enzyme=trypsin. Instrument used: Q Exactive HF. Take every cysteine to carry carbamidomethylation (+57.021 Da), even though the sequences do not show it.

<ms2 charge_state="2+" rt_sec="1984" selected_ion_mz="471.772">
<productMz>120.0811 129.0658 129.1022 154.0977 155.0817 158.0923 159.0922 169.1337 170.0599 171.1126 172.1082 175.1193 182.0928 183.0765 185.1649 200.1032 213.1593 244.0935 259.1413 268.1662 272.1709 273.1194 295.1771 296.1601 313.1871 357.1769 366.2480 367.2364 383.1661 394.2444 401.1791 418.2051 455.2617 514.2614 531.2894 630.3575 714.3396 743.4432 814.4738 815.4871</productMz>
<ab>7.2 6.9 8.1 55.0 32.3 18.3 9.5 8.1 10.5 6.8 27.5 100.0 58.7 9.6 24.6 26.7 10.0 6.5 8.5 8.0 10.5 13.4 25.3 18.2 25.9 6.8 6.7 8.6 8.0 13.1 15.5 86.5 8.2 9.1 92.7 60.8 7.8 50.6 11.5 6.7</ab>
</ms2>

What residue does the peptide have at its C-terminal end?
R = arginine.

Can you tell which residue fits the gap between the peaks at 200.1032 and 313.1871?
It works out to 113.0839, which fits leucine or isoleucine (L/I) (residue mass 113.0841).

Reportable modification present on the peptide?
No modifications to list.

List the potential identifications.
QALVIGADR, probability 99%

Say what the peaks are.
int. GA at 129.07, y1-NH3 at 158.09, int. IG at 171.11, a2 at 172.11, y1 at 175.12, b2-H2O at 182.09, b2-NH3 at 183.08, int. LV-CO at 185.16, b2 at 200.10, int. LV at 213.16, int. GAD at 244.09, y2-NH3 at 273.12, b3-H2O at 295.18, b3-NH3 at 296.16, b3 at 313.19, int. IGAD at 357.18, b4-H2O at 394.24, y4-NH3 at 401.18, y4 at 418.21, y5-NH3 at 514.26, y5 at 531.29, y6 at 630.36, y7 at 743.44, y8 at 814.47

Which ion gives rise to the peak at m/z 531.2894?
m/z 531.2894 is identified as y5, representing the last 5 residues (IGADR), charge 1+.